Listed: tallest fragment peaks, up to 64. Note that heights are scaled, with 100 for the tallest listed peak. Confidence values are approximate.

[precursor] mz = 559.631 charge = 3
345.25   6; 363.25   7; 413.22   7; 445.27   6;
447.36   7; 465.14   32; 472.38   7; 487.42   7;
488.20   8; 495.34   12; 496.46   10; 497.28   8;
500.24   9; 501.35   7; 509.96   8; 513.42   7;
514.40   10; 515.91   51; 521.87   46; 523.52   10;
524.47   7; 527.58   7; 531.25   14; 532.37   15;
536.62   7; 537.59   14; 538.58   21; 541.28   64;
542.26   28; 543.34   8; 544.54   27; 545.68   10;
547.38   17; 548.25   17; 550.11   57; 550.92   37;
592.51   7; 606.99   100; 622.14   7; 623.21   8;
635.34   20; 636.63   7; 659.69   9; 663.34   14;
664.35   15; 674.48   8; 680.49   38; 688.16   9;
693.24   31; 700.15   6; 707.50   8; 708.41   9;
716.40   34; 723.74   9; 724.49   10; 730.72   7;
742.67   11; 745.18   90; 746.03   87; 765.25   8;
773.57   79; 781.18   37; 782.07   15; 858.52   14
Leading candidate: SKEEIDKLVGIM[+15.9949]EGL (confidence 99%)
Mods: oxidation on M12
Formula: C72H125N17O26S
Backbone bonds with an ion: 9 of 14
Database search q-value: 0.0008
Protein: Multifunctional fusion protein (gcvTPA, Q186L1)
Protein's organism: Clostridioides difficile
Neutral mass: 1675.871 Da
Residues whose order the peaks leave open: S1-E3, E4-D6, K7-L8
Assigned peaks:
345.25   6 b3; 363.25   7 ?; 413.22   7 ?; 445.27   6 ?;
447.36   7 ?; 465.14   32 y4; 472.38   7 b8++; 487.42   7 ?;
488.20   8 y9++; 495.34   12 ?; 496.46   10 ?; 497.28   8 ?;
500.24   9 ?; 501.35   7 ?; 509.96   8 ?; 513.42   7 ?;
514.40   10 ?; 515.91   51 ?; 521.87   46 b9++; 523.52   10 ?;
524.47   7 ?; 527.58   7 ?; 531.25   14 ?; 532.37   15 ?;
536.62   7 ?; 537.59   14 ?; 538.58   21 ?; 541.28   64 ?;
542.26   28 ?; 543.34   8 ?; 544.54   27 ?; 545.68   10 ?;
547.38   17 ?; 548.25   17 ?; 550.11   57 b10++; 550.92   37 ?;
592.51   7 ?; 606.99   100 b11++; 622.14   7 ?; 623.21   8 ?;
635.34   20 y6; 636.63   7 ?; 659.69   9 ?; 663.34   14 ?;
664.35   15 ?; 674.48   8 ?; 680.49   38 b12++; 688.16   9 ?;
693.24   31 ?; 700.15   6 ?; 707.50   8 ?; 708.41   9 ?;
716.40   34 ?; 723.74   9 ?; 724.49   10 ?; 730.72   7 ?;
742.67   11 ?; 745.18   90 b13++; 746.03   87 ?; 765.25   8 ?;
773.57   79 b14++; 781.18   37 ?; 782.07   15 ?; 858.52   14 ?

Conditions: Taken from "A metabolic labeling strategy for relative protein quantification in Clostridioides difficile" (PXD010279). Sample source (organism): Clostridioides difficile 630. Sample conditions: strain: 630Δerm; material: cells; extract: cytosolic protein fraction; medium: brain heart infusion (BHI) complex medium; time: early stationary phase; internal standard: 15N-labelled cells grown on 15N-CDCM. The digest was prepared with trypsin. Run on LTQ Orbitrap Velos, fragmented with CID. The fragment scans are low resolution (about ±0.5 m/z).